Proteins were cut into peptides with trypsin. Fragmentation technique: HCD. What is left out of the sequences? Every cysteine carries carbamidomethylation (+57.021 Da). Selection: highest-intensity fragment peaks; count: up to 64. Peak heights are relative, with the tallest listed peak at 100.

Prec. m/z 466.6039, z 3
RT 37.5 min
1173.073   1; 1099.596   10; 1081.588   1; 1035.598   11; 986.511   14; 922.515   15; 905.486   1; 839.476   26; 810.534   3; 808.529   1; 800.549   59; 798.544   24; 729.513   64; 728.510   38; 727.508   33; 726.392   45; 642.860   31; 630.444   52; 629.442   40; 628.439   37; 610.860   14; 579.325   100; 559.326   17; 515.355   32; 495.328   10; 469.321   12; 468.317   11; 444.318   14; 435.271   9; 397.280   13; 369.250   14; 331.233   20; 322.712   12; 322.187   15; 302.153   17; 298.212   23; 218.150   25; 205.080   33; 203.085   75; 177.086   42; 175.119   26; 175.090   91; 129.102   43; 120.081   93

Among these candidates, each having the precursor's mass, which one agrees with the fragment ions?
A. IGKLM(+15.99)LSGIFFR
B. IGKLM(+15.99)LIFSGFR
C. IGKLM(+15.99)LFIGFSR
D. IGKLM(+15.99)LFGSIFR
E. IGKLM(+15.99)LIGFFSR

D
Matching b and y ions: 8 for A, 8 for B, 8 for C, 10 for D and 7 for E.

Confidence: secure, 99%
Matched peaks: [(175.119, "y1"), (322.187, "y2"), (435.271, "y3"), (579.325, "y5"), (726.392, "y6"), (839.476, "y7"), (986.511, "y8"), (1099.596, "y9"), (642.860, "y11^2+"), (559.326, "b5"), (922.515, "y8-64"), (1035.598, "y9-64"), (1081.588, "y9-18"), (610.860, "y11-64^2+"), (495.328, "b5-64"), (120.081, "F immonium")]